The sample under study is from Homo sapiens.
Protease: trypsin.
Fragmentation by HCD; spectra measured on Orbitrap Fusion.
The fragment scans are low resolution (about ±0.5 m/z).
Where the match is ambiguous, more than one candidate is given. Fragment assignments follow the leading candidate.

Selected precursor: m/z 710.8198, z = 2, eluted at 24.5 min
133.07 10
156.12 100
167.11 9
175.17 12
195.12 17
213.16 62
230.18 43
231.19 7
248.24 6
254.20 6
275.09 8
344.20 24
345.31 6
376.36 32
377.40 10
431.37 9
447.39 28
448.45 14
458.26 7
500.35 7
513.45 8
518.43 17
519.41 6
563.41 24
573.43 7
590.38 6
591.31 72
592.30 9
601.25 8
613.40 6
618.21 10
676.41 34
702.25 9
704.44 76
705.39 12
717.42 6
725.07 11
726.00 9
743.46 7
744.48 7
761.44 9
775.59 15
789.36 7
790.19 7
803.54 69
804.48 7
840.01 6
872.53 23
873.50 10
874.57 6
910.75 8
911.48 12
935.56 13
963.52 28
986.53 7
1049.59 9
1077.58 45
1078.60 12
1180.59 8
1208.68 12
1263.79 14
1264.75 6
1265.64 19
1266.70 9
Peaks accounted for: y1 at 156.12 | y2-H2O at 195.12 | y2 at 213.16 | y3 or b1 at 344.20 | b2 at 431.37 | y4 at 458.26 | a3 at 563.41 | b3-H2O at 573.43 | b3 at 591.31 | b3 isotope at 592.30 | y5-NH3 at 601.25 | y5 at 618.21 | a4 at 676.41 | b4 at 704.44 | b4 isotope at 705.39 | y6 at 717.42 | b5 at 803.54 | b5 isotope at 804.48 | a6 at 935.56 | b6 at 963.52 | a7 at 1049.59 | y9 or b7 at 1077.58 | a8 at 1180.59 | b8 at 1208.68 | b9 at 1265.64 | b9 isotope at 1266.70
Top candidate: [TMT6plex]-NSC[Carbamidomethyl]IVC[Carbamidomethyl]NMGH
P(correct): 99%
Not ruled out: nothing close
Elemental formula: C53[13C]4H94N17[15N]O18S3; Monoisotopic mass: 1419.6260 Da; Explained intensity: 62%; Peptide ends: one end was not made by the enzyme